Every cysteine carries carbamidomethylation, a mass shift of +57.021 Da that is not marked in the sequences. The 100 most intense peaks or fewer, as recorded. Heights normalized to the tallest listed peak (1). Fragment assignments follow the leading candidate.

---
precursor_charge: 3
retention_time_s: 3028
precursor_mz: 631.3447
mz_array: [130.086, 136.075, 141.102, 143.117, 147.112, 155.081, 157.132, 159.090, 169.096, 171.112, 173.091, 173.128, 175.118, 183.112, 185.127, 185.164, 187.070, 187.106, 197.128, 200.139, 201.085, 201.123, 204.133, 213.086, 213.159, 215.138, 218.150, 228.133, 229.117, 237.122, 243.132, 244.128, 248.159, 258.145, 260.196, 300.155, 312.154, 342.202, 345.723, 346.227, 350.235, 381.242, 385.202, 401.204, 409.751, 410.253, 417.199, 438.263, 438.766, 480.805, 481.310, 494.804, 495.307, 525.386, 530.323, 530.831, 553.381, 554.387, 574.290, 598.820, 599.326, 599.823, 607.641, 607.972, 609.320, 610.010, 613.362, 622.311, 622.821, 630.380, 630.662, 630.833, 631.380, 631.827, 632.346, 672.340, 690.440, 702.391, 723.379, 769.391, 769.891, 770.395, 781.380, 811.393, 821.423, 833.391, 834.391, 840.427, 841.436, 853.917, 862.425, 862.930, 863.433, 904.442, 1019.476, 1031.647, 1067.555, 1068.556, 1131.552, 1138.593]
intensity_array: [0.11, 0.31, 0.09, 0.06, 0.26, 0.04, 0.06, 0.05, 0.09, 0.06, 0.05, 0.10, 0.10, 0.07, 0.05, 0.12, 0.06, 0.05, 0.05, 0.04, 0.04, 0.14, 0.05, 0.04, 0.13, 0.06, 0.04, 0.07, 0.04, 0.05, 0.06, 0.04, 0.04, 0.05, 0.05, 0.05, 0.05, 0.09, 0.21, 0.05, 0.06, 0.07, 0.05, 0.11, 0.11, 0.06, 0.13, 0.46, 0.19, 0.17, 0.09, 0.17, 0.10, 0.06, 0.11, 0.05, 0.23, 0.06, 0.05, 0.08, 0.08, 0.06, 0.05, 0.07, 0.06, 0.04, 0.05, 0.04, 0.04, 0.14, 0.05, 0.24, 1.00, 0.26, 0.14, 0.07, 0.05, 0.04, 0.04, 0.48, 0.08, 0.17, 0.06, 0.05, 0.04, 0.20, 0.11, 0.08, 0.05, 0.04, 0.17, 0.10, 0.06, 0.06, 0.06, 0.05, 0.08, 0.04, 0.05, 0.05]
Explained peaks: 175.118 = y1 +R, 833.391 = y8, 417.199 = y8++, 1131.552 = y12, 553.381 = b5, 690.440 = b6 +H, 345.723 = b6++, 381.242 = b7++ +A, 409.751 = b8++ +G, 438.263 = b9++ +G, 494.804 = b10++ +L, 530.323 = b11++ +A, 672.340 = y7-CH4SO, 769.391 = y8-CH4SO, 385.202 = y8-CH4SO++, 840.427 = y9-CH4SO, 1067.555 = y12-CH4SO, 1138.593 = y13-CH4SO, 525.386 = a5, 610.010 = precursor-CH4SO+++, 228.133 = int GGL, 244.128 = int TAA, 346.227 = b6++ M+1, 410.253 = b8++ M+1, 438.766 = b9++ M+1, 495.307 = b10++ M+1, 554.387 = b5 M+1, 770.395 = y8-CH4SO M+1, 834.391 = y8 M+1, 841.436 = y9-CH4SO M+1, 1068.556 = y12-CH4SO M+1
Best match: RVAIIHAGGLAPGM(ox)NTAAR
Certainty: 0.99
Mods: oxidation on M14 | Formula: C80H138N28O23S | Calculated monoisotopic mass: 1891.0210 Da | Mass error: -4.6 ppm | Intensity explained: 37% | Cleavages seen: 8 of 18 | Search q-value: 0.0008 | Order not shown by the fragments: R1-I5, P12-A18

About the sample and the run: Sample details: organism: Homo sapiens; material: dental calculus (archaeological). The protease used was trypsin. Acquired on Q Exactive Plus with HCD.